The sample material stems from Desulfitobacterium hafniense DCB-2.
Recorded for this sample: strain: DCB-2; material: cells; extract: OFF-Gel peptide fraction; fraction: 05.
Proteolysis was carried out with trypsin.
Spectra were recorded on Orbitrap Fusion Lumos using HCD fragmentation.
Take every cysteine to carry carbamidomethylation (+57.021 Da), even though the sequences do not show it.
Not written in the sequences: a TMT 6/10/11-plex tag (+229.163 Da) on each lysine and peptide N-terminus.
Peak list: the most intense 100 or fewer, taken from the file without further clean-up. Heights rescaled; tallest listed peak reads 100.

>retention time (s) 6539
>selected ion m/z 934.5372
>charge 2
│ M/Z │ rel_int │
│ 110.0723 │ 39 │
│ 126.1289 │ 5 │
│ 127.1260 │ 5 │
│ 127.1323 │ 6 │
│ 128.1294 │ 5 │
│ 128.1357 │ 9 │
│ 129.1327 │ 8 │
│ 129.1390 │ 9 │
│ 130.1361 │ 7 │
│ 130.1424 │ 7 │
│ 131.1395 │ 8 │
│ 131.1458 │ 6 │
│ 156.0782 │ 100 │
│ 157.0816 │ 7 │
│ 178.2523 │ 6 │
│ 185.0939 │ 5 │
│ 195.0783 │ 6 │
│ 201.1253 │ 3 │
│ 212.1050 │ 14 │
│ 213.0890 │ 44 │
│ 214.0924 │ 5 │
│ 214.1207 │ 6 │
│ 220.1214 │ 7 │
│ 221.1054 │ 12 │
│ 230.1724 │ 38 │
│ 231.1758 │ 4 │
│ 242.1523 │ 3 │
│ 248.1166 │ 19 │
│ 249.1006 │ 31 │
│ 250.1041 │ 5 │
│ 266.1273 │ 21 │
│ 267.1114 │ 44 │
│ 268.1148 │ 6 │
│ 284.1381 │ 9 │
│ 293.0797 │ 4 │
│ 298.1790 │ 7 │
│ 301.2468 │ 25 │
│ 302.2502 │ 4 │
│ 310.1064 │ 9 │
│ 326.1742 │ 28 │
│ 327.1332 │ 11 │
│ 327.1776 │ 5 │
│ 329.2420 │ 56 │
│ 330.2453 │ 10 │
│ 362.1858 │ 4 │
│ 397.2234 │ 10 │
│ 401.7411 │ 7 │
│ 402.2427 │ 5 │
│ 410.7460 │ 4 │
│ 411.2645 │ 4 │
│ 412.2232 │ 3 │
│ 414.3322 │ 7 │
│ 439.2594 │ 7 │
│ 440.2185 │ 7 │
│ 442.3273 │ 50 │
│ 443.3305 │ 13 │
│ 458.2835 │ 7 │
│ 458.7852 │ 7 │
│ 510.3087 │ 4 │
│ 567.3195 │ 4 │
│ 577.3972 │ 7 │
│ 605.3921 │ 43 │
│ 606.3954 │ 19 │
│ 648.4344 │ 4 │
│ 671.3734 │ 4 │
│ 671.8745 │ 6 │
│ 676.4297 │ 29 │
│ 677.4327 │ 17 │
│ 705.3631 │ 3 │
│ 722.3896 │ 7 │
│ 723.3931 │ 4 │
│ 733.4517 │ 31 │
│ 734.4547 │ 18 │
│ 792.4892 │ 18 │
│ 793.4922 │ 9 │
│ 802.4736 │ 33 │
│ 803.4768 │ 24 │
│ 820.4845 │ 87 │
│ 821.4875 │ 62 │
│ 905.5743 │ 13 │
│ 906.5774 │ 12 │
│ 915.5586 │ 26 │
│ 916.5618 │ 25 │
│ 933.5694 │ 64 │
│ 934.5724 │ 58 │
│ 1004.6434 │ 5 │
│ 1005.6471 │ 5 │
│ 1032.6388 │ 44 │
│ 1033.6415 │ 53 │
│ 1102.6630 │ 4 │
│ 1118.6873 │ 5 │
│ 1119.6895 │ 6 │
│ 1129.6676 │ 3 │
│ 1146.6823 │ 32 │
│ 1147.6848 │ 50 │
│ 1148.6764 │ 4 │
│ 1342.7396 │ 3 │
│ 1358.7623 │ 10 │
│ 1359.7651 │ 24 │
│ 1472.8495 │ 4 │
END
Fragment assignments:
imm(H)	110.0723
reporter ion	126.1289
reporter ion	127.1260
reporter ion	127.1323
reporter ion	128.1294
reporter ion	128.1357
reporter ion	129.1327
reporter ion	129.1390
reporter ion	130.1361
reporter ion	130.1424
reporter ion	131.1395
reporter ion	131.1458
y1	156.0782
y1 isotope	157.0816
int(PD-CO)	185.0939
int(SL)	201.1253
int(NP)	212.1050
int(PD)	213.0890
int(PD) isotope	214.0924
int(VN)	214.1207
tag ion	230.1724
tag ion isotope	231.1758
int(LQ)	242.1523
y2-H2O	266.1273
y2-NH3	267.1114
y2-NH3 isotope	268.1148
y2	284.1381
a1	301.2468
a1 isotope	302.2502
int(PDI)	326.1742
int(NPD)	327.1332
int(PDI) isotope	327.1776
b1	329.2420
b1 isotope	330.2453
y3	397.2234
a2	414.3322
int(PDIL)	439.2594
int(NPDI)	440.2185
b2	442.3273
b2 isotope	443.3305
y4	510.3087
int(PDILQ)	567.3195
a3	577.3972
b3	605.3921
b3 isotope	606.3954
a4	648.4344
b4	676.4297
b4 isotope	677.4327
y6-NH3	705.3631
y6	722.3896
y6 isotope	723.3931
b5	733.4517
b5 isotope	734.4547
a6	792.4892
a6 isotope	793.4922
b6-H2O	802.4736
b6-H2O isotope	803.4768
b6	820.4845
b6 isotope	821.4875
b7-H2O	915.5586
b7-H2O isotope	916.5618
a8	1004.6434
a8 isotope	1005.6471
b8	1032.6388
b8 isotope	1033.6415
a9	1118.6873
a9 isotope	1119.6895
b9	1146.6823
b11	1358.7623
Candidate peptides:
1. VIYAGSLVNPDILQH - 99%
Chemical formula: C83[13C]4H139N20[15N]O24 | Mass error: +10.3 ppm | Intensity explained: 77% | Cleavages seen: 12 of 14 | Protein match: Precorrin-4 C11-methyltransferase (Dhaf_1298, B8G236) | Species: Desulfitobacterium hafniense | Observed mass: 1867.060 Da | Order not shown by the fragments: L7-V8, P10-D11